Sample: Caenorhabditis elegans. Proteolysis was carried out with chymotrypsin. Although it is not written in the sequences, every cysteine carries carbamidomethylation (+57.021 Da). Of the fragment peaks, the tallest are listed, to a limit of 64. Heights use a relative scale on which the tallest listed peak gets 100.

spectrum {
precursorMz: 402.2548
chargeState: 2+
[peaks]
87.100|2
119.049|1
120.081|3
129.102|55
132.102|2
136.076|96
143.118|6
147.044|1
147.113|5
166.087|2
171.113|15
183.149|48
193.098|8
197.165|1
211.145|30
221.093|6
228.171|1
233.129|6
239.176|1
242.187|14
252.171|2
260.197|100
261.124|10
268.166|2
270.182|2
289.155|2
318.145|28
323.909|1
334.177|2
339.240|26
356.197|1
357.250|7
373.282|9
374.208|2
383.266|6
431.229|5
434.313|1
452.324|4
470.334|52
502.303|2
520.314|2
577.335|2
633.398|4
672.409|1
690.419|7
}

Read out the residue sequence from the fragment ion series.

The uncharged mass of the precursor at m/z 402.2548 (2+) is 802.495 Da.

Reading the y ions from the C-terminus, with water plus a proton (19.018) as the start:
y1 132.102: +113.084 = L/I
y2 260.197: +128.095 = K
y3 373.282: +113.085 = L/I
y4 470.334: +97.052 = P
y5 633.398: +163.064 = Y
y6 690.419: +57.021 = G
Gap between the last y ion and the whole peptide (MH+): 113.08 = L/I

Reading the b ions from the N-terminus, with a proton (1.007) as the start:
b2 171.113: +170.106 = a mass that would fit A + V, or G + L/I
b3 334.177: +163.064 = Y
b4 431.229: +97.052 = P
b6 672.409: +241.180 = a mass that would fit K + L/I
MH+ less water exceeds the last b ion by 113.08, corresponding to L/I

Assigned peptide IGYPIKL, theoretical mass 802.495 Da. The masses do not tell L from I, so that choice is not read from the ladders.

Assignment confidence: very strong
Peak assignments: y2 (260.197), imm Y (136.076), y4 (470.334), int PI-CO (183.149), int PI (211.145), int GYP (318.145), int PIK (339.240), b2 (171.113), y2-H2O (242.187), int YP (261.124), y3 (373.282), int GY-CO (193.098), y6 (690.419), a2 (143.118), int GY (221.093), int YP-CO (233.129), b4 (431.229), y4-H2O (452.324), y5 (633.398), y1 (132.102), int YPI (374.208), b3 (334.177), int YPIK (502.303), b6 (672.409)